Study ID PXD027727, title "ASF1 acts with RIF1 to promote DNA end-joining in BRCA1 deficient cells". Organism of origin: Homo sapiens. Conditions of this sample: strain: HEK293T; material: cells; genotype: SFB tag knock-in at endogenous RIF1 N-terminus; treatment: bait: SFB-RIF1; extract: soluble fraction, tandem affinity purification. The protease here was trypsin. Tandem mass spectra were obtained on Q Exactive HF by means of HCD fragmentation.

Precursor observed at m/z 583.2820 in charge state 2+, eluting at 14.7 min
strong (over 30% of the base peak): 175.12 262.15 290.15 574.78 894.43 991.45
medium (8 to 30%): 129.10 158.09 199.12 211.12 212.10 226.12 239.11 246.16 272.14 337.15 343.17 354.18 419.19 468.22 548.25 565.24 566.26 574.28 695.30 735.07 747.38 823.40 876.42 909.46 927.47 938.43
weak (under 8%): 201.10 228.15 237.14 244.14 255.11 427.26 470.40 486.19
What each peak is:
ion	m/z
y_1	175.12
y_2	290.15
y_3	419.19
y_5	695.30
y_6	823.40
y_7	938.43
b_2	228.15
b_3	343.17
b_6	747.38
b_7	876.42
b_8	991.45
y_1-17	158.09
y_2-18	272.14
b_2-17	211.12
precursor-18(2+)	574.28
precursor-17(2+)	574.78
Possible peptides: {"ARDKFEEDR": 0.99}
Mods: none
Calculated mass: 1164.5523 Da
Error: -2.5 ppm
Explained intensity: 56%
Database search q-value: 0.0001
Protein: Acetyl-CoA carboxylase 1 (ACACA, Q13085)
Protein's organism: Homo sapiens
Residues the ladder does not order: A1-R2, F5-E6